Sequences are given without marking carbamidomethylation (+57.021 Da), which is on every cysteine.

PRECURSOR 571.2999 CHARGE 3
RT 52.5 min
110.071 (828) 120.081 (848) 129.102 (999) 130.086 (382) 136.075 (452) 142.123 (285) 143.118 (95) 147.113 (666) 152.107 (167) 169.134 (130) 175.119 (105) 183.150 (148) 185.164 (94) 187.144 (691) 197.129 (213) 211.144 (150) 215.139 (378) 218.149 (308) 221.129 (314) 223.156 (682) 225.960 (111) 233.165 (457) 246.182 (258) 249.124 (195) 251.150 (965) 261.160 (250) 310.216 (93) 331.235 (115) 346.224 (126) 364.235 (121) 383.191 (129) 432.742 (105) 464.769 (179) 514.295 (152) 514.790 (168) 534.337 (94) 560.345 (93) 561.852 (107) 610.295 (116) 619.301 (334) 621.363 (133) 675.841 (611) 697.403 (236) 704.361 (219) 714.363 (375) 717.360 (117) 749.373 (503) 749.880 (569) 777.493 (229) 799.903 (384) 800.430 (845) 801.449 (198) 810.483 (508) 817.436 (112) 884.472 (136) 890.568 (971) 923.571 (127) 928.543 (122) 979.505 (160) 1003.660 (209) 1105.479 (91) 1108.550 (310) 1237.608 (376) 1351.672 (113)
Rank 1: LTFLEEDDKDLFVK [firm]
Monoisotopic mass: 1710.8716 Da; Precursor mass error: +3.6 ppm; Matched intensity: 41%; Bond coverage: 11 of 13; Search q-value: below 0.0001; Observed mass: 1710.878 Da; Order not fixed by the main ion series: D8-K9, D10-L11
What each peak is:
147.113	y1
246.182	y2
197.129	y3 2+
621.363	y5
432.742	y7 2+
979.505	y8
1108.550	y9
1237.608	y10
619.301	y10 2+
675.841	y11 2+
749.373	y12 2+
799.903	y13 2+
215.139	b2
129.102	y1-H2O
130.086	y1-NH3
610.295	y10-H2O 2+
187.144	a2
120.081	Imm-F
749.880	y12 2+ M+1
Probable co-eluting peptide: HLLGLYLIAK [z=2] - y2 218.149, b2 251.150, y3 331.235, b3 364.235, b5 534.337, b6 697.403, b7 810.483, y8 890.568, b8 923.571, y9 1003.660

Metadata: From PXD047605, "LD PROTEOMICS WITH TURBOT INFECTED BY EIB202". The sample was prepared from Scophthalmus maximus. Sample conditions: material: liver lipid droplets; time: 48 hours post-injection; treatment: PBS injection (control). Cleavage enzyme: trypsin. Instrument: Q Exactive HF; fragmentation: HCD.